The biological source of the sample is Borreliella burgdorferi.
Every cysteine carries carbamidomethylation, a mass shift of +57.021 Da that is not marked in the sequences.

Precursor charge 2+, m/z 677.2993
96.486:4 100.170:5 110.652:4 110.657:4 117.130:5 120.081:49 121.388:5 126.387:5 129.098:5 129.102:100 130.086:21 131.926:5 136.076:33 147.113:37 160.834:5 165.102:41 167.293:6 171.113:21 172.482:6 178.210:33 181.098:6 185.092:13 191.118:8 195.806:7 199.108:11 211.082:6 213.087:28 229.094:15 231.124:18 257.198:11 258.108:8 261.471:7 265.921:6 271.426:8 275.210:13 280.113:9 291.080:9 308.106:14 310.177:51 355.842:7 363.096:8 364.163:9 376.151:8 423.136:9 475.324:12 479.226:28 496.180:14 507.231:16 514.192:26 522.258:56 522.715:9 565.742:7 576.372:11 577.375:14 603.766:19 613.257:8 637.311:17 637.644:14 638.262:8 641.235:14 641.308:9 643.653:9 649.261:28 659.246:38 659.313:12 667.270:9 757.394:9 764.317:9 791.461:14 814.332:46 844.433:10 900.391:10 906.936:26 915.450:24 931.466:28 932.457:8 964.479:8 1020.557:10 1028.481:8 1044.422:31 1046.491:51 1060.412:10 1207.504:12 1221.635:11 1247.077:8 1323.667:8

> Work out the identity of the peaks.
147.11 → y1+
310.18 → y2+
522.26 → y4+
659.31 → y5+
844.43 → y7+
931.47 → y8+
1046.49 → y9+
603.77 → y10++
308.11 → b2+
423.14 → b3+
1044.42 → b9+
522.72 → b9++
129.10 → y1-H2O+
130.09 → y1-NH3+
641.31 → y5-H2O+
1028.48 → y9-H2O+
814.33 → b7-H2O+
280.11 → a2+
363.10 → internal CDS
376.15 → internal PDY
120.08 → immonium F
136.08 → immonium Y
932.46 → y8+ 13C

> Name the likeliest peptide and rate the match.
FCDSGKHPDYK
Conf.: near certain, 99%